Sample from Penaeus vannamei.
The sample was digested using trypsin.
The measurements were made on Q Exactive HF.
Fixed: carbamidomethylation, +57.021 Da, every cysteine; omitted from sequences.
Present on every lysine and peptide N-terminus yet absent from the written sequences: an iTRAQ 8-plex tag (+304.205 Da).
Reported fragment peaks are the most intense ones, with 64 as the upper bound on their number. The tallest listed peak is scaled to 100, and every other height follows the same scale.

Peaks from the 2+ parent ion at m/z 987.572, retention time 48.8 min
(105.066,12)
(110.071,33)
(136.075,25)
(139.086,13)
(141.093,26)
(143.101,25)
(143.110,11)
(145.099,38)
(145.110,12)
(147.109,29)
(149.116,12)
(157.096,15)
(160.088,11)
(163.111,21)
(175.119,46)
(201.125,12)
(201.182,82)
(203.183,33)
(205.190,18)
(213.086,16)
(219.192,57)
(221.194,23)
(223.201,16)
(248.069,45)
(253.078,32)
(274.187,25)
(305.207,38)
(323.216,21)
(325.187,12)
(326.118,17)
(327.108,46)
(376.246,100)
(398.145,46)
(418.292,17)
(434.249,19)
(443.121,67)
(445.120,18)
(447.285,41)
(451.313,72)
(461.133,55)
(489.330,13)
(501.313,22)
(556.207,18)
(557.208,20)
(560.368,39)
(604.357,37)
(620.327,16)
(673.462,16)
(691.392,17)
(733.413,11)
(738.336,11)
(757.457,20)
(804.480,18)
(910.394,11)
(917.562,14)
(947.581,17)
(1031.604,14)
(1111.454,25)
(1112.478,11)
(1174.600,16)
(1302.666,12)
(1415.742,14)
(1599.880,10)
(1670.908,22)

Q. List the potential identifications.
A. AIDSLINYETVK
Estimated confidence: 99%

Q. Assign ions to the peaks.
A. b1 = 376.246 | y1 = 451.313 | b3 = 604.357 | imm(Y) = 136.075 | b5 = 804.480 | b4 = 691.392 | b7 = 1031.604 | b6 = 917.562 | b2 = 489.330

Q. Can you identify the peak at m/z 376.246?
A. The peak at m/z 376.246 is b1: the first residue (A), charge 1+.